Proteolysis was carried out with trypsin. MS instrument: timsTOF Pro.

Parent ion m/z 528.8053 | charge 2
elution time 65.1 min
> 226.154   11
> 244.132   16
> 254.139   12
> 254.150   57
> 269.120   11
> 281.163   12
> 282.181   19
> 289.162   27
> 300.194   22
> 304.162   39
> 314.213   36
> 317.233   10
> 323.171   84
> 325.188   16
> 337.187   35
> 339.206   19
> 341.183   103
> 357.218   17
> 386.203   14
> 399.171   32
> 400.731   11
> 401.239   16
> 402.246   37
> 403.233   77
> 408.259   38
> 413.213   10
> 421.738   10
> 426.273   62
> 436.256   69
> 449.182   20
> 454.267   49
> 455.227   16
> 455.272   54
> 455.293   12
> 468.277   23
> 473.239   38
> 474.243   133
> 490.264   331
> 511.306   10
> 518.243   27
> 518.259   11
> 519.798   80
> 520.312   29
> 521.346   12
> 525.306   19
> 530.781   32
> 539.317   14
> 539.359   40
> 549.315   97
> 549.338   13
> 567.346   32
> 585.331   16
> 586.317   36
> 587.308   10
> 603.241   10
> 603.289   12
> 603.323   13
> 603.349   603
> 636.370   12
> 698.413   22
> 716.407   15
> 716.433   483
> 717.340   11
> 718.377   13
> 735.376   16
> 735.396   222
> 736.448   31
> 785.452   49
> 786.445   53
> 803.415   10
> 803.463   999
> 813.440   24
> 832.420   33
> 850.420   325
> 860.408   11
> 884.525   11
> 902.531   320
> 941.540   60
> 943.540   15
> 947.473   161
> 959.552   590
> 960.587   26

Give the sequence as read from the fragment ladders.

Neutral mass 1055.596 Da (precursor m/z 528.8053, 2+).

y ions in order from the C-terminus, measured from water plus a proton (19.018):
y2 304.162: +285.144 = a gap, perhaps E + R, or V + W
y3 403.233: +99.071 = V
y4 490.264: +87.031 = S
y5 603.349: +113.085 = L/I
y6 716.433: +113.084 = L/I
y7 803.463: +87.030 = S
y8 902.531: +99.068 = V
y9 959.552: +57.021 = G
Gap from the last y ion to MH+: 97.05 = P

From the N-terminus, the b series, with one proton (1.007) as its origin:
b? 254.150: +253.143 = a gap, perhaps P + R
b? 341.183: +87.033 = S
b? 454.267: +113.084 = L/I
b? 567.346: +113.079 = L/I

Reading, N- to C-terminus: PGVSLLSV[285.144 Da] (unresolved stretches are given as masses). Mass does not tell L from I, so L stands for either.

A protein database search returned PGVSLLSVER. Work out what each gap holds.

285.144: ER, 285.144 by calculation
Calculated mass 1055.598 Da; observed 1055.596 Da.

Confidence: very strong
Peak identities: 226.154 a3 | 254.150 b3 | 282.181 internal-VSL-H2O | 300.194 internal-VSL | 304.162 y2 | 323.171 b4-H2O | 341.183 b4 | 386.203 y3-NH3 | 401.239 internal-SLLS | 403.233 y3 | 426.273 a5 | 436.256 b5-H2O | 454.267 b5 | 473.239 y4-NH3 | 490.264 y4 | 519.798 precursor-H2O^2 | 539.359 a6 | 549.338 b6-H2O | 567.346 b6 | 585.331 y5-H2O | 586.317 y5-NH3 | 603.349 y5 | 636.370 b7-H2O | 716.433 y6 | 785.452 y7-H2O | 786.445 y7-NH3 | 803.463 y7 | 884.525 y8-H2O | 902.531 y8 | 941.540 y9-H2O | 959.552 y9